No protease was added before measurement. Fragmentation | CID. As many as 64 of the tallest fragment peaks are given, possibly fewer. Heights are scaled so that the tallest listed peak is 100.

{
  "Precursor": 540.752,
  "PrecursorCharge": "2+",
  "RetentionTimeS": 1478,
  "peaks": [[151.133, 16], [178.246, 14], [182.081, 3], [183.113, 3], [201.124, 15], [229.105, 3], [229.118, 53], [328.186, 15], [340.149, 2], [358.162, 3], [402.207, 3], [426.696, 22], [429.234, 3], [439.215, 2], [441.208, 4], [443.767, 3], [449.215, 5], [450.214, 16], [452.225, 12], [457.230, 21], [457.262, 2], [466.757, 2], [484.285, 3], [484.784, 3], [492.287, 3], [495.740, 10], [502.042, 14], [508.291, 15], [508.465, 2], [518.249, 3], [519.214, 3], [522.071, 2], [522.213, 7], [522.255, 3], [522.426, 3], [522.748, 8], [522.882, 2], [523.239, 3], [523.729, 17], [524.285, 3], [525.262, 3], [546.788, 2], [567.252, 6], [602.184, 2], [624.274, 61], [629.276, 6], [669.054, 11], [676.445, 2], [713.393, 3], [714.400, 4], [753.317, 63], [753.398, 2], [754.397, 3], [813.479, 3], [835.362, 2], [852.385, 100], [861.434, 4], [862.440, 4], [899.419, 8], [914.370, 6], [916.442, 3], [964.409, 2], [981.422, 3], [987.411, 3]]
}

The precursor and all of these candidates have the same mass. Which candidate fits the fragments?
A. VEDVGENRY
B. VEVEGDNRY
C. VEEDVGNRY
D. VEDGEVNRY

B: VEVEGDNRY.

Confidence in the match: confident, 99%
What each peak is:
* 182.081 = y_1
* 452.225 = y_3
* 567.252 = y_4
* 624.274 = y_5
* 753.317 = y_6
* 852.385 = y_7
* 426.696 = y_7 2+
* 981.422 = y_8
* 229.118 = b_2
* 328.186 = b_3
* 457.230 = b_4
* 629.276 = b_6
* 899.419 = b_8
* 450.214 = b_8 2+
* 835.362 = y_7-NH3
* 964.409 = y_8-NH3
* 439.215 = b_4-H2O
* 441.208 = b_8-H2O 2+
* 201.124 = a_2
* 429.234 = a_4
* 340.149 = int. EVE-H2O
* 358.162 = int. EVE